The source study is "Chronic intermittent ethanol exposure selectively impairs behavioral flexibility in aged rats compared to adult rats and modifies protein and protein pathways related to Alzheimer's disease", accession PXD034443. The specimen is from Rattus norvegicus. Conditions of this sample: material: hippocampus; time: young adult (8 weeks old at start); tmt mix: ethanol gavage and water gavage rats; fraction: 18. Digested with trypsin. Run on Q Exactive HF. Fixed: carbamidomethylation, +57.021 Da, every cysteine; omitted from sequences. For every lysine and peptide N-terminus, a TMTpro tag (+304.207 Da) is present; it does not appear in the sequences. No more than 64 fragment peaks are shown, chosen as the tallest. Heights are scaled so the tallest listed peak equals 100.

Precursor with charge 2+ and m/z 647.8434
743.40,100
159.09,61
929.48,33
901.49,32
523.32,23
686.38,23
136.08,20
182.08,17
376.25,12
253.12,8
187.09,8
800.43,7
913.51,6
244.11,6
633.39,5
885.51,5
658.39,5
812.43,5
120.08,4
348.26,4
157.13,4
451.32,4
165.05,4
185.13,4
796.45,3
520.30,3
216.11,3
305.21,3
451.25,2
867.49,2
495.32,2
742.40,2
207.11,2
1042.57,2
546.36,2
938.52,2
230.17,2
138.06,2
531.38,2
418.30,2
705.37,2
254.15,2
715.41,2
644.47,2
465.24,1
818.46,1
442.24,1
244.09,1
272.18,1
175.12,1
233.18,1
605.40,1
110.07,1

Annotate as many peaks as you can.
182.08 is y1 | 253.12 is y2 | 376.25 is b1 | 523.32 is b2 | 686.38 is b3 | 743.40 is b4 | 929.48 is b5 | 1042.57 is b6 | 348.26 is a1 | 495.32 is a2 | 658.39 is a3 | 715.41 is a4 | 901.49 is a5 | 157.13 is internal-LA-CO | 185.13 is internal-LA | 216.11 is internal-GW-CO | 244.11 is internal-GW | 120.08 is F immonium | 136.08 is Y immonium | 159.09 is W immonium | 305.21 is intact tag

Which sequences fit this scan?
1. AFYGWLAY (prob. 99%)

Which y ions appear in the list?
y1 and y2.

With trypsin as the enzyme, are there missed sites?
No missed sites.

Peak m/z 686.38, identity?
The annotation at m/z 686.38 is b3, which stands for the first 3 residues (AFY), charge 1+.